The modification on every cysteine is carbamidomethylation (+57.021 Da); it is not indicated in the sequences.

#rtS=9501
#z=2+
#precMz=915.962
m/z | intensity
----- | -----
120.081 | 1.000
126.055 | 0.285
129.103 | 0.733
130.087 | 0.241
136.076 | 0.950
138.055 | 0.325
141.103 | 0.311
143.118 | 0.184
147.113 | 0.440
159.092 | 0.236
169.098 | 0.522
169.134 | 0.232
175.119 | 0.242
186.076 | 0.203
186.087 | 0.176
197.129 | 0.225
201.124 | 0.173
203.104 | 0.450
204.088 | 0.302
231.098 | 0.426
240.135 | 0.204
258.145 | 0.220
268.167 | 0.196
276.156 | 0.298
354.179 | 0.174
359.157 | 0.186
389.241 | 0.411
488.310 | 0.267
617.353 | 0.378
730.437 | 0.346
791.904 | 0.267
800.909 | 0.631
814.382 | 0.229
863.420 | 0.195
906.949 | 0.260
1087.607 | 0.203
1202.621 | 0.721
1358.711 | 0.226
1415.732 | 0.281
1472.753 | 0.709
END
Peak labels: {"y1 +K": 147.113, "y2 +E": 276.156, "y3 +I": 389.241, "y4 +V": 488.310, "y5 +E": 617.353, "y6 +I": 730.437, "y10": 1202.621, "y12 +GV": 1358.711, "y13 +G": 1415.732, "y14 +G": 1472.753, "y15++ +Q": 800.909, "b2 +TE": 231.098, "b3 +Q": 359.157, "y1-H2O": 129.103, "y1-NH3": 130.087, "y2-H2O": 258.145, "y15-H2O++": 791.904, "a2": 203.104, "prec-H2O++": 906.949, "int QG": 186.087}
Peptide: TEQGGGVDDEIIEVIEK (prob. 99%)
Calculated mass: 1829.8895 Da; Share of listed intensity explained: 55%; Cleavages seen: 11 of 16; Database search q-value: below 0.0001; Source protein: Uridine diphosphate glucose pyrophosphatase NUDT14 (101741144, A0A8R2M7W0); Protein's organism: Bombyx mori; Order taken from the database: T1-E2, G6-V7, D8-I11

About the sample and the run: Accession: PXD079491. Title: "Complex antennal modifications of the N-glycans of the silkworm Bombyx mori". Species of origin: Bombyx mori. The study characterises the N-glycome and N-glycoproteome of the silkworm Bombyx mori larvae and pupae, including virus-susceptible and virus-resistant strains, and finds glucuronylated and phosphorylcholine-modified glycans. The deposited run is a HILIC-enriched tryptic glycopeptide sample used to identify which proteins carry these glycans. Sample details: extract: HILIC glycopeptide enrichment, trypsin in-solution digest. Protease used: trypsin. Instrument: Q Exactive HF; fragmentation: HCD.